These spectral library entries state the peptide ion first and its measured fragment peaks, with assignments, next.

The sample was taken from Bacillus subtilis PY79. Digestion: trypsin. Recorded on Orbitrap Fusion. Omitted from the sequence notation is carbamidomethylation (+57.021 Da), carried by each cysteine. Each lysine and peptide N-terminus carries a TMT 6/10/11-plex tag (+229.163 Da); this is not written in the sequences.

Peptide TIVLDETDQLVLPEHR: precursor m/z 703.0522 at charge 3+
	771.483   100 "b5"
	543.372   86 "b3"
	538.275   79 "y4"
	750.427   68 "y6"
	656.456   63 "b4"
	900.525   59 "b6"
	651.359   53 "y5"
	444.303   49 "b2"
	887.469   42
	958.506   40
	259.267   40
	312.178   39 "y2"
	1116.600   39 "b8"
	1050.522   34
	573.345   33
	175.119   29 "y1"
	759.411   28
	863.511   28 "y7"
	1001.573   21 "b7"
	331.219   19 "b1"
	521.248   17 "y4-NH3"
	1244.657   17 "b9"
	687.380   16
	816.423   16
	230.171   16 "tag ion"
	574.296   15
	346.184   15
	376.277   14
	776.437   13
	974.548   13 "y8-NH3"
	963.491   12
	245.077   12 "int. DE"
	217.082   11 "int. TD"
	991.570   10 "y8"
	1098.590   10 "b8-H2O"
	244.093   10 "int. DQ"
	102.055   10 "imm. E"
	475.227   10
	859.473   9
	328.115   9
Match confidence: 90%

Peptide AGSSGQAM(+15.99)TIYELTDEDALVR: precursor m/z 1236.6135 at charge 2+
	259.268   100
	458.310   70 "y4"
	230.170   42 "tag ion"
	702.380   42 "y6"
	717.375   42 "b6"
	175.119   31 "y1"
	788.412   31 "b7"
	1205.114   29
	972.494   22 "b9-CH4SO"
	689.380   21 "a6"
	301.208   17 "b1"
	273.213   16 "a1"
	760.417   15 "a7"
	532.294   14 "b4"
	589.316   14 "b5"
	871.450   13 "b8-CH4SO"
	417.267   13 "a3"
	178.233   13
	445.262   13 "b3"
	1031.541   12 "y9"
	573.337   12 "y5"
	954.481   12
	1436.729   11 "y12"
	1085.572   11
	606.343   11
	257.161   9 "y2-NH3"
	358.229   9 "b2"
	504.299   9 "a4"
	632.358   8
	1377.691   8 "b12-CH4SO"
	1323.644   8 "y11"
	817.407   7 "y7"
	1196.603   7
	918.462   7 "y8"
	1067.570   6
	1160.580   5 "y10"
	188.160   5
	376.277   5
	158.093   5 "y1-NH3"
	293.114   5 "int. YE"
Match confidence: 99%

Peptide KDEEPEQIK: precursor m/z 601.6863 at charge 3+
	259.267   100
	1803.052   95 "parent"
	1644.922   62
	376.277   43 "y1"
	932.547   42 "a4"
	702.457   39 "b2"
	960.543   36 "b4"
	1314.698   27 "b7"
	843.516   25 "y5"
	831.501   23 "b3"
	1186.637   22 "b6"
	172.072   20
	546.383   19
	271.141   18
	230.170   18 "tag ion"
	1785.041   18
	489.361   17 "y2"
	1158.641   14 "a6"
	823.466   12
	789.469   12
	803.506   11 "a3"
	617.421   11 "y3"
	1486.802   11
	1627.905   11
	931.544   10
	674.442   10
	1286.707   10 "a7"
	860.507   9
	1057.596   8 "b5"
	802.412   8
	342.178   8
	1626.902   7
	1488.790   7
	1203.667   7
	746.464   6 "y4"
	1101.602   6 "y7"
	630.471   6
	226.119   6
	657.416   6
	1427.783   5 "b8"
Match confidence: 99%

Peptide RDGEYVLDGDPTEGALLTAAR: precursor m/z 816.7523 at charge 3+
	1099.612   100 "y11"
	501.300   70 "b2"
	1349.655   70 "b10"
	259.268   69
	921.501   66 "a6"
	772.470   64 "y8"
	1177.608   60 "b8"
	404.283   53
	850.428   50 "b5"
	822.433   49 "a5"
	687.365   47 "b4"
	949.498   45 "b6"
	787.424   38
	901.512   37 "y9"
	1002.560   37 "y10"
	429.314   29
	230.171   26 "tag ion"
	175.119   24 "y1"
	386.272   22 "b1"
	786.422   18
	833.402   18 "b5-NH3"
	136.076   16 "imm. Y"
	484.273   15 "b2-NH3"
	344.251   15
	644.411   15 "y6"
	531.327   14 "y5"
	376.277   13
	1034.586   13 "a7"
	670.338   13 "b4-NH3"
	659.381   13
	1062.578   12 "b7"
	886.492   12
	418.242   12 "y4"
	1081.603   11 "y11-H2O"
	544.295   11
	657.378   10
	110.071   10
	1271.659   10 "y13"
	171.113   10
	1277.669   10
Match confidence: 90%